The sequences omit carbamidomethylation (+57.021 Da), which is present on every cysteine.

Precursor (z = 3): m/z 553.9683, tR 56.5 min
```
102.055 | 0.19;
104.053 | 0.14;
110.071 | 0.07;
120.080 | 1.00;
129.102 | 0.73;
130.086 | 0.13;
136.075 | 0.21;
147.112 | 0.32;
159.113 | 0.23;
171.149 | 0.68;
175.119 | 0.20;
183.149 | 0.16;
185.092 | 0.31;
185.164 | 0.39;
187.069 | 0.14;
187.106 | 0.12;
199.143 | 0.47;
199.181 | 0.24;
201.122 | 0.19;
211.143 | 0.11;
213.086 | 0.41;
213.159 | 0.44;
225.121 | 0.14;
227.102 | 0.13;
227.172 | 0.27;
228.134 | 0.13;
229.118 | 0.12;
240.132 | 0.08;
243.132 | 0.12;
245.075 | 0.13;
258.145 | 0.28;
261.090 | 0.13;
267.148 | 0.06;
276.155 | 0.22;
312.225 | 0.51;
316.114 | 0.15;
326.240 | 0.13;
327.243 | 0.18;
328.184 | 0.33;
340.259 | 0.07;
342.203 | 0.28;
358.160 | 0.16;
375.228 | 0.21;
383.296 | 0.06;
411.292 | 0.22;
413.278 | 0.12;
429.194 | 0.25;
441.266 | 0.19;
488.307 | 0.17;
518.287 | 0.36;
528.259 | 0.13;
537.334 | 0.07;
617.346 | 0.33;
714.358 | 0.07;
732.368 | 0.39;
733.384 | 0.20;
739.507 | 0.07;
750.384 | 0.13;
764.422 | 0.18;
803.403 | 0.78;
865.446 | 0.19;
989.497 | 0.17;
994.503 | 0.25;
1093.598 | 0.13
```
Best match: VVLVMESVADELVEK (0.99)
Molecular formula: C73H126N16O25S; Calculated monoisotopic mass: 1658.8801 Da; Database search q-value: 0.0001; Precursor neutral mass: 1658.883 Da
Assignments:
```
102.055 | 0.19 [immonium E];
104.053 | 0.14 [immonium M];
110.071 | 0.07 [?];
120.080 | 1.00 [?];
129.102 | 0.73 [y1-H2O];
130.086 | 0.13 [y1-NH3];
136.075 | 0.21 [?];
147.112 | 0.32 [y1];
159.113 | 0.23 [?];
171.149 | 0.68 [a2];
175.119 | 0.20 [?];
183.149 | 0.16 [?];
185.092 | 0.31 [?];
185.164 | 0.39 [?];
187.069 | 0.14 [?];
187.106 | 0.12 [?];
199.143 | 0.47 [b2];
199.181 | 0.24 [?];
201.122 | 0.19 [?];
211.143 | 0.11 [?];
213.086 | 0.41 [?];
213.159 | 0.44 [?];
225.121 | 0.14 [?];
227.102 | 0.13 [?];
227.172 | 0.27 [?];
228.134 | 0.13 [?];
229.118 | 0.12 [?];
240.132 | 0.08 [?];
243.132 | 0.12 [?];
245.075 | 0.13 [?];
258.145 | 0.28 [y2-H2O];
261.090 | 0.13 [?];
267.148 | 0.06 [?];
276.155 | 0.22 [y2];
312.225 | 0.51 [b3];
316.114 | 0.15 [internal ADE];
326.240 | 0.13 [?];
327.243 | 0.18 [?];
328.184 | 0.33 [?];
340.259 | 0.07 [?];
342.203 | 0.28 [?];
358.160 | 0.16 [internal DEL];
375.228 | 0.21 [y3];
383.296 | 0.06 [a4];
411.292 | 0.22 [b4];
413.278 | 0.12 [?];
429.194 | 0.25 [internal ADEL];
441.266 | 0.19 [?];
488.307 | 0.17 [y4];
518.287 | 0.36 [?];
528.259 | 0.13 [?];
537.334 | 0.07 [?];
617.346 | 0.33 [y5];
714.358 | 0.07 [y6-H2O];
732.368 | 0.39 [y6];
733.384 | 0.20 [?];
739.507 | 0.07 [?];
750.384 | 0.13 [?];
764.422 | 0.18 [?];
803.403 | 0.78 [y7];
865.446 | 0.19 [?];
989.497 | 0.17 [y9];
994.503 | 0.25 [?];
1093.598 | 0.13 [?]
```

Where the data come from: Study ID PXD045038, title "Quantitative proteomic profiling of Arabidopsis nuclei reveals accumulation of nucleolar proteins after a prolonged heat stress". Taxon: Arabidopsis thaliana. Proteolytic enzyme: trypsin. Source instrument: Q Exactive Plus.